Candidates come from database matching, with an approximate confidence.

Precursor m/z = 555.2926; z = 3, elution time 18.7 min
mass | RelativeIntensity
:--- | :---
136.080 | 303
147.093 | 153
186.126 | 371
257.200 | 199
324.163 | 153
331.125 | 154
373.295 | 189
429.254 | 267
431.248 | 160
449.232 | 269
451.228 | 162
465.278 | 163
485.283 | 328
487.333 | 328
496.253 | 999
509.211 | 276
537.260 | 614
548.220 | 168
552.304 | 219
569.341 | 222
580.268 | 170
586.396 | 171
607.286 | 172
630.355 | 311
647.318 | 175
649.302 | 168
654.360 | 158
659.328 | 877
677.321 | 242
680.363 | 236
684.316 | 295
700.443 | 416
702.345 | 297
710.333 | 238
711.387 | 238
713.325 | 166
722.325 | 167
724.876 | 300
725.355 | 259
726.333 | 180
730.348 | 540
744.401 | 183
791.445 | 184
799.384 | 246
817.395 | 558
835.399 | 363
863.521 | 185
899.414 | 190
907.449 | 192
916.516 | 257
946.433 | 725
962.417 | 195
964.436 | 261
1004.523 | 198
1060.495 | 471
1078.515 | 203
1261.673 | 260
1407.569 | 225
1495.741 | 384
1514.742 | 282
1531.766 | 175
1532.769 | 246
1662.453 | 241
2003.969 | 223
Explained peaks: y3 at 373.295, y4 at 487.333, y5 at 586.396, y6 at 700.443, y8 at 916.516, y12²⁺ at 711.387, b5 at 677.321, b7 at 835.399, b8 at 964.436, b9 at 1078.515, b12²⁺ at 710.333, b13 at 1532.769, y9-H2O²⁺ at 485.283, y12-H2O²⁺ at 702.345, b4-H2O at 496.253, b5-H2O at 659.328, b6-H2O at 730.348, b7-H2O at 817.395, b8-H2O at 946.433, b9-H2O at 1060.495, b10-H2O²⁺ at 580.268, b13-H2O at 1514.742, int SEN at 331.125
Leading candidate: EIDRYASENVNKLL - 99%
Chemical formula: C72H118N20O25; Theoretical neutral mass: 1662.8577 Da; Precursor error: -1.0 ppm; Bonds covered: 10 of 13; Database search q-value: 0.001; Precursor neutral mass: 1662.856 Da

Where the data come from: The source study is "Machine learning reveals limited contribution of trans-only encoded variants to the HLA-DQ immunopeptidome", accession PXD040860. The biological material was derived from Homo sapiens. Recorded for this sample: run type: fraction series; strain: IHW09093; material: HLA-homozygous B lymphoblastoid cells; medium: RPMI with 15% fetal bovine serum and sodium pyruvate; extract: HLA-DQ-bound peptides (SPVL3 antibody affinity eluate); fraction: RP-HPLC fraction 21. No enzymatic digestion preceded the measurement of these peptides. The experiment used TripleTOF 5600 as its mass spectrometer.